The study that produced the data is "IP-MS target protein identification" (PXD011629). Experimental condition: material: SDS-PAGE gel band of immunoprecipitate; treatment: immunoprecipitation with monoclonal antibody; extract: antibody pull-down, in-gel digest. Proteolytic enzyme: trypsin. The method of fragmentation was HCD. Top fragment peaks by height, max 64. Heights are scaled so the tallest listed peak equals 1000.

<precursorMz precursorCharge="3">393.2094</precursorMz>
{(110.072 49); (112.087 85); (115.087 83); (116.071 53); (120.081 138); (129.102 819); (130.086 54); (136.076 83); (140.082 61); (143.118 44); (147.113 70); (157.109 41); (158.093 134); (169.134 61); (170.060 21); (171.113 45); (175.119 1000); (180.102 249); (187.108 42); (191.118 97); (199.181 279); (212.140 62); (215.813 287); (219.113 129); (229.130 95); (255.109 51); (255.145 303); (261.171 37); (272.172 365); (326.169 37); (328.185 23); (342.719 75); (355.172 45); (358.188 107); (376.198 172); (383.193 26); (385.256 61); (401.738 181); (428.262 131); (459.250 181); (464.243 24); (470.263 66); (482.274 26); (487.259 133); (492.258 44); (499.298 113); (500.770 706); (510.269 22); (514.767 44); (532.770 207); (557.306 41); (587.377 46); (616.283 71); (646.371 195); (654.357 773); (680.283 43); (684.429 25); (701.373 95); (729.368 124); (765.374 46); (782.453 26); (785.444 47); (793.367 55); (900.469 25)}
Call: IM[Oxidation]DRFNLPR [0.99]
Modified residues: oxidation on M2
Theoretical neutral mass: 1176.6074 Da
Mass error: -0.8 ppm
Share of listed intensity explained: 45%
Backbone bonds with an ion: 8 of 8
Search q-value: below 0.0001
Order taken from the database: none
Peak assignments: 175.119 y(1); 272.172 y(2); 385.256 y(3); 499.298 y(4); 646.371 y(5); 401.738 y(6)(2+); 459.250 y(7)(2+); 532.770 y(8)(2+); 793.367 b(6); 157.109 y(1)-H2O; 158.093 y(1)-NH3; 255.145 y(2)-NH3; 482.274 y(4)-NH3; 785.444 y(6)-NH3; 900.469 y(7)-NH3; 500.770 y(8)-CH4SO(2+); 729.368 b(6)-CH4SO; 765.374 a(6); 112.087 imm. R-NH3; 120.081 imm. F